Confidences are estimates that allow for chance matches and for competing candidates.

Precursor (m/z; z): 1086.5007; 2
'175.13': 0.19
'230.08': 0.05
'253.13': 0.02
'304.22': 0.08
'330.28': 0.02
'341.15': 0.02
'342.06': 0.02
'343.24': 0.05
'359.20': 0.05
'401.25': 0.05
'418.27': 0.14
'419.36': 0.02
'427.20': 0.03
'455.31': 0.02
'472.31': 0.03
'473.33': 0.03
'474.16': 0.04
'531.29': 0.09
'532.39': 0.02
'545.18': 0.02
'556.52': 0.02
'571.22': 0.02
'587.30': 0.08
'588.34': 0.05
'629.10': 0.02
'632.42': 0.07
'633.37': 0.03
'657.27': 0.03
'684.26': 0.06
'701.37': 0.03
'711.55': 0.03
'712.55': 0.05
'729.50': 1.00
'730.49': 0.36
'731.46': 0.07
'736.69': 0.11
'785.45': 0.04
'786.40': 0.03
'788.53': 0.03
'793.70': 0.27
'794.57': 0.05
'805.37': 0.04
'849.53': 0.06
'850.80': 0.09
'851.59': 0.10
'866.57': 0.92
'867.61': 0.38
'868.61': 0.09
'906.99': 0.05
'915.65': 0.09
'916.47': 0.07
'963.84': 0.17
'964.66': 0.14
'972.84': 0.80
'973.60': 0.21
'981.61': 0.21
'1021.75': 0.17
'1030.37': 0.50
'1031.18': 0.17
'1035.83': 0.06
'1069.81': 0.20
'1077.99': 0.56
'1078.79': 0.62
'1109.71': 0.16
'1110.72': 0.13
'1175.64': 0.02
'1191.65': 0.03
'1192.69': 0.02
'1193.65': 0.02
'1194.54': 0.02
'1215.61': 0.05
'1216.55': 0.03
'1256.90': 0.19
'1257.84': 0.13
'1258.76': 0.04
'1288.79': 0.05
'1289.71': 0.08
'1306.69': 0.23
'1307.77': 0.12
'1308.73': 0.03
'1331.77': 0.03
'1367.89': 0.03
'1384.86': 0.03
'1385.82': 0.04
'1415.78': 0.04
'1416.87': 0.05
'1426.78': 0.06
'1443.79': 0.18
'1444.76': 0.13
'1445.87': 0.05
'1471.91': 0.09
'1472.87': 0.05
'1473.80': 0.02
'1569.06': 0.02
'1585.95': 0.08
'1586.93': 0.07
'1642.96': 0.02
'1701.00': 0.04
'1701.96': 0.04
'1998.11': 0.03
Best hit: IN[+0.9840]NEDNSQFKDHPTLNER, 70%; else INN[+0.9840]EDNSQFKDHPTLNER, 25%
Protein: Serine/threonine-protein kinase tousled-like 1 (TLK1, Q9UKI8)
Residues: 438-455
Measured neutral mass: 2170.987 Da
Explained peaks for the leading candidate: y1 (175.13), y2 (304.22), y3 (418.27), y4 (531.29), y5 (632.42), y6 (729.50), y7 (866.57), y8 (981.61), y9 (1109.71), y10 (1256.90), y11 (1384.86), y12 (1471.91), y12^2 (736.69), y13 (1585.95), y13^2 (793.70), y14 (1701.00), y15^2 (915.65), y16^2 (972.84), y17^2 (1030.37), b3 (343.24), b4 (472.31), b5 (587.30), b6 (701.37), b7 (788.53), b8 (916.47), b10 (1191.65), b11 (1306.69), b12 (1443.79), b17 (1998.11), y3-NH3 (401.25), y6-H2O (711.55), y6-NH3 (712.55), y7-NH3 (849.53), y16-H2O^2 (963.84), b4-NH3 (455.31), b11-H2O (1288.79), b11-NH3 (1289.71), b12-NH3 (1426.78), a12 (1415.78), parent-H2O^2 (1077.99), y3 M+1 (419.36), y4 M+1 (532.39), y5 M+1 (633.37), y6 M+1 (730.49), y7 M+1 (867.61), y9 M+1 (1110.72), b10 M+1 (1192.69), y10 M+1 (1257.84), b11 M+1 (1307.77), b12 M+1 (1444.76), y12 M+1 (1472.87), y13 M+1 (1586.93), y14 M+1 (1701.96)

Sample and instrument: Material from Homo sapiens was analysed. The sample: strain: HEK293T; material: cells; treatment: tandem affinity purification with SFB-TLK1 bait; extract: streptavidin and S-protein affinity purified complexes. Digest: trypsin. Mass spectrometer: Orbitrap Fusion Lumos. Fragment m/z values are accurate only to about 0.5.